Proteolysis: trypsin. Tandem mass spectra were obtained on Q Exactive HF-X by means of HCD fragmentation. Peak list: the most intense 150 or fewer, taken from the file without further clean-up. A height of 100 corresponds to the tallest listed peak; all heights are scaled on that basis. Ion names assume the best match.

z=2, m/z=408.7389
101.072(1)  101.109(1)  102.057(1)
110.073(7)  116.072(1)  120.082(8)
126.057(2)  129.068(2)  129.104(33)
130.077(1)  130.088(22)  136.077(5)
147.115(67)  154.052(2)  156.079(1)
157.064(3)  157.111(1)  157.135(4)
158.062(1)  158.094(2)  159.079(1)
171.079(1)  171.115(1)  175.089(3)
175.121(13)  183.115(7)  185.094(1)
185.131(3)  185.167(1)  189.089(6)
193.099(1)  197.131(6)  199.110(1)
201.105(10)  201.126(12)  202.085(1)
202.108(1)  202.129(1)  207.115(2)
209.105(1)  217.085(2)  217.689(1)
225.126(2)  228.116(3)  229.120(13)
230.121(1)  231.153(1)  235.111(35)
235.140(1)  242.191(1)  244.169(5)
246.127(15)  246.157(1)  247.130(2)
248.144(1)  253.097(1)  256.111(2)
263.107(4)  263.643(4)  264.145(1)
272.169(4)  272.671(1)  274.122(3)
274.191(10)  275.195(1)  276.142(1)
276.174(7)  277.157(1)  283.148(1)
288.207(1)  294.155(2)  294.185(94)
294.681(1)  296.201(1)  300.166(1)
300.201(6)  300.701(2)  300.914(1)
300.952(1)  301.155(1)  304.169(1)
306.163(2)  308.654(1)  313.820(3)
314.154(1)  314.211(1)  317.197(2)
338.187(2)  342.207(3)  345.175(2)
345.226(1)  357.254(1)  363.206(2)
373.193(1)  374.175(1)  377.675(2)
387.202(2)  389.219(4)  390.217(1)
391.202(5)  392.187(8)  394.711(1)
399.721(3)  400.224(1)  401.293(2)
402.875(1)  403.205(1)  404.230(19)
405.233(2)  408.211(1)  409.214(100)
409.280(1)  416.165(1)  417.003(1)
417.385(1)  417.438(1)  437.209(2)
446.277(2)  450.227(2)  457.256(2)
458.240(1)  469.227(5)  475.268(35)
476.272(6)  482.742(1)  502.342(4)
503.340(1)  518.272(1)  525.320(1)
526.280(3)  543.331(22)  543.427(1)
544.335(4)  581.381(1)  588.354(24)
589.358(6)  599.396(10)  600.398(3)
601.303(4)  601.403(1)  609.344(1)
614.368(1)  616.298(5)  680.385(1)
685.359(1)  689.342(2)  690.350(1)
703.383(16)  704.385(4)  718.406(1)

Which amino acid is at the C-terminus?
Arginine, i.e. R.

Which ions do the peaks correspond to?
175.121 [y1], 246.157 [y2], 317.197 [y3], 404.230 [y4], 475.268 [y5], 588.354 [y6], 294.681 [y6++], 703.383 [y7], 229.120 [b2], 342.207 [b3], 157.111 [y1-H2O], 158.094 [y1-NH3], 387.202 [y4-NH3], 457.256 [y5-H2O], 458.240 [y5-NH3], 201.126 [a2], 314.211 [a3], 301.155 [ASAA internal], 202.129 [a2 isotope], 230.121 [b2 isotope], 405.233 [y4 isotope], 476.272 [y5 isotope], 589.358 [y6 isotope], 704.385 [y7 isotope]

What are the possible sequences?
LDIASAAR
How sure: almost certain, 99%

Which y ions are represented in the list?
y1, y2, y3, y4, y5, y6 and y7.

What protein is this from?
Metal homeostasis protein (KII88_01720, A0AB35FXI9, Leuconostoc gelidum), residues 5 to 12.

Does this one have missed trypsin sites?
Missed sites: 0.

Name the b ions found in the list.
b2 and b3.